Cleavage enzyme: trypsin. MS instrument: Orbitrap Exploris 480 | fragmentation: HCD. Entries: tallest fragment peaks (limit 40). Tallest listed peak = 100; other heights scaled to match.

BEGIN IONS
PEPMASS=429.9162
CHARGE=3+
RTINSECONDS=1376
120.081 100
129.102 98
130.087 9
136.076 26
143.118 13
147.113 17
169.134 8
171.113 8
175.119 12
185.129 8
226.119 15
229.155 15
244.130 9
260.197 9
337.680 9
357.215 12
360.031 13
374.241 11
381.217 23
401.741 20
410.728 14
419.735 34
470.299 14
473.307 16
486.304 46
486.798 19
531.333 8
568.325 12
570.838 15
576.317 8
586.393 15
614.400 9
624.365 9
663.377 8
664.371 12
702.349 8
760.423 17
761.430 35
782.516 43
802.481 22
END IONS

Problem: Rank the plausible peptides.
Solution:
* FDDKPVIVNIK	0.99

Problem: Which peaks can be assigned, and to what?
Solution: 120.081 -> immonium F | 129.102 -> y1-H2O | 130.087 -> y1-NH3 | 147.113 -> y1 | 260.197 -> y2 | 357.215 -> y3-NH3 | 374.241 -> y3 | 473.307 -> y4 | 570.838 -> y10++ | 586.393 -> y5 | 702.349 -> b6 | 782.516 -> y7
Likely also present: LDKIIYGISTKPTIR (4+), giving 175.119 -> y1 | 470.299 -> b4 | 486.304 -> y4 | 614.400 -> y5 | 802.481 -> y7